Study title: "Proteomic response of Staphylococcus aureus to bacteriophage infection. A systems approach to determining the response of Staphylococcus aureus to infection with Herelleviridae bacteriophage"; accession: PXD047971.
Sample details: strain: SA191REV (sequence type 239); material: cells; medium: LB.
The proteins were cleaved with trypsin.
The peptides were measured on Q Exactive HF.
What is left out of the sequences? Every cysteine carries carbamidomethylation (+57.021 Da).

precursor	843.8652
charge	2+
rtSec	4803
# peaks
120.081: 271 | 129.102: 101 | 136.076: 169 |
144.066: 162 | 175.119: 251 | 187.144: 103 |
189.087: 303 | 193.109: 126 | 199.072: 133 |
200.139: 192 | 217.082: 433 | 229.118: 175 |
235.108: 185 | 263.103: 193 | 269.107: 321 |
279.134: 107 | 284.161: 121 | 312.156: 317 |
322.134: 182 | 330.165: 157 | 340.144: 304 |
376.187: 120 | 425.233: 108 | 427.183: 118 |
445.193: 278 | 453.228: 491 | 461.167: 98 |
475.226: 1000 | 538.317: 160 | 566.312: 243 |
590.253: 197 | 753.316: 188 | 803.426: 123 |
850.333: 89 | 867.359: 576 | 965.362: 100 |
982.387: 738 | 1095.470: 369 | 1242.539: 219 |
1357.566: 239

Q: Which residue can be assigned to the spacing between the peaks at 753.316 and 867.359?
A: Here the gap is 114.043, a match for asparagine (N) with its residue mass of 114.043.

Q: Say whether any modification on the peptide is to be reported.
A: Negative.

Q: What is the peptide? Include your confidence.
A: DTIDFIDNYDGNER
Estimated probability: 0.99
Lower-ranked matches: none

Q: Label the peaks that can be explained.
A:
  475.226 y4
  982.387 y8
  867.359 y7
  217.082 b2
  1095.470 y9
  312.156 b3-H2O
  189.087 a2
  445.193 b4
  120.081 immonium F
  175.119 y1
  1357.566 y11
  1242.539 y10
  590.253 y5
  263.103 int DF
  753.316 y6
  235.108 int DF-CO
  229.118 int ID
  136.076 immonium Y
  330.165 b3
  199.072 b2-H2O
  376.187 int IDF
  427.183 b4-H2O
  965.362 y8-NH3
  850.333 y7-NH3

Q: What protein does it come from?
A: DNA gyrase subunit A (gyrA, P20831), residues 142 to 155; number of other genes with the same peptide: 4.

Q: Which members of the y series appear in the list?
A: y1, y4, y5, y6, y7, y8, y9, y10 and y11.